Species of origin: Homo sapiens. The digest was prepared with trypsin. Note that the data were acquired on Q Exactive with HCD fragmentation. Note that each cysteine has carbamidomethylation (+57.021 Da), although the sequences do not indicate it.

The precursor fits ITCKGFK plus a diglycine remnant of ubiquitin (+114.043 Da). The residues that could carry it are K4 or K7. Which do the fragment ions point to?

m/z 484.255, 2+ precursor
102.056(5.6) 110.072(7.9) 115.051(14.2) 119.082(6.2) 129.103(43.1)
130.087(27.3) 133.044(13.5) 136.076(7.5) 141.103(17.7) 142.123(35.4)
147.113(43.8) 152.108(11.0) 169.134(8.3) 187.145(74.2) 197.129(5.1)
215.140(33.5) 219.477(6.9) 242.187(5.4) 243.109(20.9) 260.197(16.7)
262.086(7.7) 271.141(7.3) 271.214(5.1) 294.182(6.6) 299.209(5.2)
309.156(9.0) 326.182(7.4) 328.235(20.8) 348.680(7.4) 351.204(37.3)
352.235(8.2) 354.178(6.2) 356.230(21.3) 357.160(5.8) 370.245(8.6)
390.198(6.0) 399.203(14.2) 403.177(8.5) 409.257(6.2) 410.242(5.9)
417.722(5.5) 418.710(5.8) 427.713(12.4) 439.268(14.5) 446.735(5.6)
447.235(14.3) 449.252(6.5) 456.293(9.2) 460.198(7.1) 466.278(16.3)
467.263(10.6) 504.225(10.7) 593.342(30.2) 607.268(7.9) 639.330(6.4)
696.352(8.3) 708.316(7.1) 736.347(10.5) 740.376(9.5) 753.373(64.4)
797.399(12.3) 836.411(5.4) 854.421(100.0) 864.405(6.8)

The peptide is ITCK(gg)GFK; the site is K4. Fits K4, not K7: y1 at 147.113, b4^2 at 309.156 and y3 at 351.204.

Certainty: very strong, 99%
Ions assigned: y6 = 854.421, a2 = 187.145, y5 = 753.373, y1 = 147.113, y1-H2O = 129.103, y3 = 351.204, b2 = 215.140, y4 = 593.342, y1-NH3 = 130.087, internal-K(gg)GF = 447.235, imm. C(cam) = 133.044, y6^2 = 427.713, internal-TCK(gg) = 504.225, y5-NH3 = 736.347, b4^2 = 309.156, internal-CK(gg) = 403.177, internal-CK(gg)GF = 607.268, internal-TC = 262.086, internal-CK(gg)G = 460.198, y2 = 294.182, b3-H2O = 357.160, y6-H2O^2 = 418.710, y6-H2O = 836.411, b2-H2O = 197.129